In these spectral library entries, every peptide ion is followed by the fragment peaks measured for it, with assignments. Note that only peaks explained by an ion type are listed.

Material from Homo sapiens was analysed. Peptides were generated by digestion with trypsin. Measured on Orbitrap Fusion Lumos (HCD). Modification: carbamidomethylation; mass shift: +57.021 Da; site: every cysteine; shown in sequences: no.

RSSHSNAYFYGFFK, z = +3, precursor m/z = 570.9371
120.081	51	immonium F
129.102	21	y1-H2O
130.086	10	y1-NH3
136.076	32	immonium Y
147.113	23	y1
234.619	26	b4 2+
269.129	11	b5-H2O 2+
278.135	31	b5 2+
283.143	9	int. YF-CO
294.181	24	y2
311.139	7	int. YF
326.151	33	b6-H2O 2+
331.172	6	b3
335.156	76	b6 2+
361.668	12	b7-H2O 2+
368.162	10	int. FYG
370.675	100	b7 2+
440.236	5	a4
441.248	10	y3
443.695	7	b8-NH3 2+
452.206	32	b8 2+
468.230	30	b4
498.272	24	y4
525.741	15	b9 2+
555.264	8	b5
564.934	24	precursor-H2O 3+
565.264	45	precursor-NH3 3+
607.274	6	b10 2+
627.268	10	b11-NH3 2+
635.781	27	b11 2+
661.334	47	y5
669.312	7	b6
712.352	6	a7
740.341	21	b7
808.402	72	y6
903.402	14	b8
971.463	48	y7
1042.499	25	y8
1050.473	7	b9
1156.544	16	y9
1243.571	8	y10
1270.560	8	b11
Match probability: 0.99

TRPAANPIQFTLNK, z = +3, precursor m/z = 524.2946
120.081	7	immonium F
129.102	13	y1-H2O
130.085	3	y1-NH3
147.113	5	y1
183.149	18	int. PI-CO
211.142	2	int. PI
244.127	2	y2-NH3
258.152	3	b2
261.155	7	y2
306.166	13	b6 2+
339.201	4	int. PIQ
354.175	2	int. PAAN
354.692	19	b7 2+
366.704	3	y6-H2O 2+
374.237	3	y3
377.181	3	int. QFT
411.237	2	b8 2+
426.243	4	b4
472.259	3	y8-NH3 2+
475.290	6	y4
480.778	7	y8 2+
497.284	7	b5
594.298	4	b6-NH3
611.324	100	b6
622.356	12	y5
732.403	10	y6-H2O
733.390	19	y6-NH3
750.413	49	y6
793.464	3	a8
821.466	6	b8
863.500	3	y7
949.520	2	b9
960.550	5	y8
Match probability: 0.99